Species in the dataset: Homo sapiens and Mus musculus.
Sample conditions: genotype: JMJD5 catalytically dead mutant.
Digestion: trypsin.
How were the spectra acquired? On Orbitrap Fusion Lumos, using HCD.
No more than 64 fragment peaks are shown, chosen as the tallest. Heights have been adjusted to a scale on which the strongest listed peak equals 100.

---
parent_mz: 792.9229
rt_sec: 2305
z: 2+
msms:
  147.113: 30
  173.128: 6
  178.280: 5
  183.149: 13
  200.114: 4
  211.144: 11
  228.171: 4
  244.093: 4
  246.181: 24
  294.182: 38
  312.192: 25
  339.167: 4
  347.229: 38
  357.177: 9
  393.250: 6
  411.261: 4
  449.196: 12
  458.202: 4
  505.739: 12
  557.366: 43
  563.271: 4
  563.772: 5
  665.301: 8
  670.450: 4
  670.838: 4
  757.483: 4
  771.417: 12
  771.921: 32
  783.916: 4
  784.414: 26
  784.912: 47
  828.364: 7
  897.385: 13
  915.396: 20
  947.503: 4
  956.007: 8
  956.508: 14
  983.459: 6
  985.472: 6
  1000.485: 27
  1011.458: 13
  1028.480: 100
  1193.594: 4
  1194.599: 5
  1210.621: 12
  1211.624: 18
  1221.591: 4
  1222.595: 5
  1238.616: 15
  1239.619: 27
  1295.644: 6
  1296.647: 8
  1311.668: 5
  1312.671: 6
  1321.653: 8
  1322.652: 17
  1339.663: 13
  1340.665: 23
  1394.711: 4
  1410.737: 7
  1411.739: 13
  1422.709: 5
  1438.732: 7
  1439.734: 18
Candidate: [+43.0058]-RSTYNYSLPITVK - 45%
Measured neutral mass: 1583.831 Da
Matched peaks: 147.113 = y_1+ | 246.181 = y_2+ | 347.229 = y_3+ | 557.366 = y_5+ | 670.450 = y_6+ | 757.483 = y_7+ | 200.114 = b_1+ | 665.301 = b_5+ | 828.364 = b_6+ | 915.396 = b_7+ | 458.202 = b_7++ | 1028.480 = b_8+ | 563.271 = b_9++ | 1238.616 = b_10+ | 1339.663 = b_11+ | 1438.732 = b_12+ | 228.171 = y_2-H2O+ | 897.385 = b_7-H2O+ | 449.196 = b_7-H2O++ | 1011.458 = b_8-NH3+ | 505.739 = b_8-H2O++ | 1221.591 = b_10-NH3+ | 1321.653 = b_11-H2O+ | 1000.485 = a_8+ | 1210.621 = a_10+ | 1311.668 = a_11+ | 1410.737 = a_12+ | 783.916 = precursor-H2O++ | 784.414 = precursor-NH3++ | 183.149 = internal LP-CO | 211.144 = internal LP | 294.182 = internal PIT-H2O | 312.192 = internal PIT | 411.261 = internal SLPI | 563.772 = b_9++ M+1 | 784.912 = precursor-NH3++ M+1 | 1222.595 = b_10-NH3+ M+1 | 1312.671 = a_11+ M+1